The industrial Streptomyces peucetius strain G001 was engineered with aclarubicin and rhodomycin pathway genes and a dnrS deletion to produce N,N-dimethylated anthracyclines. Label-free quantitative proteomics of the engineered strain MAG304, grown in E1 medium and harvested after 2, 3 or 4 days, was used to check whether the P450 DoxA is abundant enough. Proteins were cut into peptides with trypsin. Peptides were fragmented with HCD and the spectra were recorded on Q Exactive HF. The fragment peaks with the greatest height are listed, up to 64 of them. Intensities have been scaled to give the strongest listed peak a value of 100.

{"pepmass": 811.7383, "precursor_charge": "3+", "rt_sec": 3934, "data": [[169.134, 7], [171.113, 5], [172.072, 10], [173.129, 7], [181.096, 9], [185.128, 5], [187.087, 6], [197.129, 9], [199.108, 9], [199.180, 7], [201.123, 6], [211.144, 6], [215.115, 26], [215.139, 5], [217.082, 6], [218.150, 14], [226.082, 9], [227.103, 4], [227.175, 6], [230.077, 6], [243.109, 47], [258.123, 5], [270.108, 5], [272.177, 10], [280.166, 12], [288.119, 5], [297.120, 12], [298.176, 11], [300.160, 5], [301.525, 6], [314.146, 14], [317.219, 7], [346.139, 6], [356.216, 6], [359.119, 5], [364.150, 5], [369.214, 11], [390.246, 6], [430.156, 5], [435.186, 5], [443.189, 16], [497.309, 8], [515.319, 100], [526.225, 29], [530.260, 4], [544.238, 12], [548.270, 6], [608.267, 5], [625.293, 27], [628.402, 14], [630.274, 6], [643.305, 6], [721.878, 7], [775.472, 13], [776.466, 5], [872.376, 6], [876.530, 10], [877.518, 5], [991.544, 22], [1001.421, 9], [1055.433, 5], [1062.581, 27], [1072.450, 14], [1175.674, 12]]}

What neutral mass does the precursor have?
It is 2432.193 Da, since (m/z − 1.00728) × 3 gives that value.

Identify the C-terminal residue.
Lysine (K).

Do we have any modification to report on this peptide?
Yes. On the peptide: carbamidomethylation on the N-terminus.

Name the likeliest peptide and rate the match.
1. [Carbamidomethyl]-NAAETVNDEAWLADTFIPTVAK (90%)

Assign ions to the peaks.
  218.15 y2 +AK
  317.22 y3 +V
  515.32 y5 +PT
  628.40 y6 +I
  775.47 y7 +F
  876.53 y8 +T
  991.54 y9 +D
  1062.58 y10 +A
  1175.67 y11 +L
  172.07 b1 +[Carbamidomethyl]-N
  243.11 b2 +A
  314.15 b3 +A
  443.19 b4 +E
  544.24 b5 +T
  643.31 b6 +V
  872.38 b8 +ND
  1001.42 b9 +E
  1072.45 b10 +A
  201.12 y2-NH3
  497.31 y5-H2O
  226.08 b2-NH3
  297.12 b3-NH3
  526.23 b5-H2O
  625.29 b6-H2O
  1055.43 b10-NH3
  215.12 a2
  171.11 VA internal
  181.10 PT-H2O internal
  185.13 LA internal
  199.11 PT internal
  211.14 IP internal
  217.08 DT internal
  230.08 ND internal
  258.12 AW internal
  270.11 ADT-H2O internal
  280.17 PTV-H2O internal
  288.12 ADT internal
  298.18 PTV internal
  346.14 DTF-H2O internal
  359.12 NDE internal
  364.15 DTF internal
  369.21 PTVA internal
  430.16 NDEA internal
  435.19 ADTF internal

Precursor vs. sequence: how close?
Calculated m/z: 811.7359; error: +2.9 ppm.

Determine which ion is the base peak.
The peak at m/z 515.319 is assigned to y5, which represents the last 5 residues (PTVAK), charge 1+.

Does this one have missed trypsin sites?
No, none.